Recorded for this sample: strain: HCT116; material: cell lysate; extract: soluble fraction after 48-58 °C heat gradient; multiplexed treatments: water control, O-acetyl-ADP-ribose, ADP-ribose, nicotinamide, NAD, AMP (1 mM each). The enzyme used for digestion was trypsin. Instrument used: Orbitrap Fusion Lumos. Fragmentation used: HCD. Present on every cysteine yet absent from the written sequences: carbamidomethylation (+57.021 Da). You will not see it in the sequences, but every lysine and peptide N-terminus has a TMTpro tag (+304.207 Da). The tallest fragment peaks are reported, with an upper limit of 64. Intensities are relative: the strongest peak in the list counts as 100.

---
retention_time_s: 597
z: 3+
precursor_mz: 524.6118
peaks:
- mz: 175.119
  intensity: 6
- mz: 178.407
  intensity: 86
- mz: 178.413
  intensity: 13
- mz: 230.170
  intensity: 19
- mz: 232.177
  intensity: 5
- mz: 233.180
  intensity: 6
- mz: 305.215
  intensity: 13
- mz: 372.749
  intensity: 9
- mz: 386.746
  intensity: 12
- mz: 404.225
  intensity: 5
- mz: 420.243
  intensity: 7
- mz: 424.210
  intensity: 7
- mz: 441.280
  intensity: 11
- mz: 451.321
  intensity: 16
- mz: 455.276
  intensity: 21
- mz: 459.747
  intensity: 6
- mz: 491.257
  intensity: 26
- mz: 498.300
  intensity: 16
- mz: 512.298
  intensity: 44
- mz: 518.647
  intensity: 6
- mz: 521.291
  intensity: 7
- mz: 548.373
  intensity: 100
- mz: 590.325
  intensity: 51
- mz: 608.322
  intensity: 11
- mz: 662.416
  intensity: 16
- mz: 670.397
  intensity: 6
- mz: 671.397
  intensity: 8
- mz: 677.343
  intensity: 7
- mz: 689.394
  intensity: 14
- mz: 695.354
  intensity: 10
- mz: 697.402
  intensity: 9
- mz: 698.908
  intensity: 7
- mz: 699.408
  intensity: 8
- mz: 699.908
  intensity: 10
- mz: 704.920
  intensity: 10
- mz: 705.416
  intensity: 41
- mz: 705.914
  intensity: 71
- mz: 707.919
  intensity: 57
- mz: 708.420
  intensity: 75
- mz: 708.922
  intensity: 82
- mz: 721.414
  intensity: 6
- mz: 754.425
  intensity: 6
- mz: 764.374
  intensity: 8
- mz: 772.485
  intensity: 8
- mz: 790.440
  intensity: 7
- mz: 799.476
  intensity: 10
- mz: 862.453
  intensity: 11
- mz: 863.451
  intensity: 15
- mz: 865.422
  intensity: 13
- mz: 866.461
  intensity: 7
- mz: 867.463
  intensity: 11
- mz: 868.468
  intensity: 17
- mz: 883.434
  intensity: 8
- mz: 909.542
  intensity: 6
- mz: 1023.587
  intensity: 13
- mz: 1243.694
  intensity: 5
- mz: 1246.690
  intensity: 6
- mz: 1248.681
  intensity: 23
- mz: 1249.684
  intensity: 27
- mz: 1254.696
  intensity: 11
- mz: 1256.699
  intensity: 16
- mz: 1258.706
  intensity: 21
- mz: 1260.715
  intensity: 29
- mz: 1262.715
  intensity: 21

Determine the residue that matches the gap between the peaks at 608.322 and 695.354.
The distance between the peaks is 87.032, which fits the residue mass of serine (S), 87.032.

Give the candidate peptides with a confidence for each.
DTSSSTVVSTQR
Probability: 99%

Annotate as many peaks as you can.
175.119 = y1 | 305.215 = cleaved tag | 404.225 = y3 | 420.243 = b1 | 491.257 = y4 | 521.291 = b2 | 590.325 = y5 | 608.322 = b3 | 677.343 = b4-H2O | 689.394 = y6 | 695.354 = b4 | 764.374 = b5-H2O | 790.440 = y7 | 865.422 = b6-H2O | 883.434 = b6

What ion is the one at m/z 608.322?
The ion b3 gives the peak at m/z 608.322; it corresponds to the first 3 residues (DTS), charge 1+.

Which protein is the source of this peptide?
Cytotoxic granule associated RNA binding protein TIA1 (TIA1, P31483), residues 90 to 101.